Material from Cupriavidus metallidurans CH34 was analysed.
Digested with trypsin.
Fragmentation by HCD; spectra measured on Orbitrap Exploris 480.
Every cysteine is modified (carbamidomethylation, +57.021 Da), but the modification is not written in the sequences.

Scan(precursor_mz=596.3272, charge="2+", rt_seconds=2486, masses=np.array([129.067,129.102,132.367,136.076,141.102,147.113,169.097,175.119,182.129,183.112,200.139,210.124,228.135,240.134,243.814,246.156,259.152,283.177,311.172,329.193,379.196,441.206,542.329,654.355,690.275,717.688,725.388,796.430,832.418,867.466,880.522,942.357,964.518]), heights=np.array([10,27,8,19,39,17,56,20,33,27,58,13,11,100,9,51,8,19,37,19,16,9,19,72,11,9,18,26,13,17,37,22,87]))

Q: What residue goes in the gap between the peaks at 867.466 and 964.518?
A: The separation is 97.052, consistent with proline (P) at residue mass 97.053.

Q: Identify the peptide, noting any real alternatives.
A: QVPAAAPVPDAR
Posterior probability: 99%
Alternative assignments: none close

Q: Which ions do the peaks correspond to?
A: 175.119 y(1) +R, 246.156 y(2) +A, 654.355 y(6), 725.388 y(7) +A, 796.430 y(8) +A, 867.466 y(9) +A, 964.518 y(10) +P, 228.135 b(2) +QV, 441.206 y(4)-NH3, 210.124 b(2)-H2O, 379.196 b(4)-NH3, 200.139 a(2), 141.102 int(PA-CO), 169.097 int(PA), 240.134 int(PAA), 311.172 int(PAAA)

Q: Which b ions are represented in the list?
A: b2.

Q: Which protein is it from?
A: 3-hydroxybutyryl-CoA dehydrogenase (paaH, Q1LPR6), residues 292 to 303.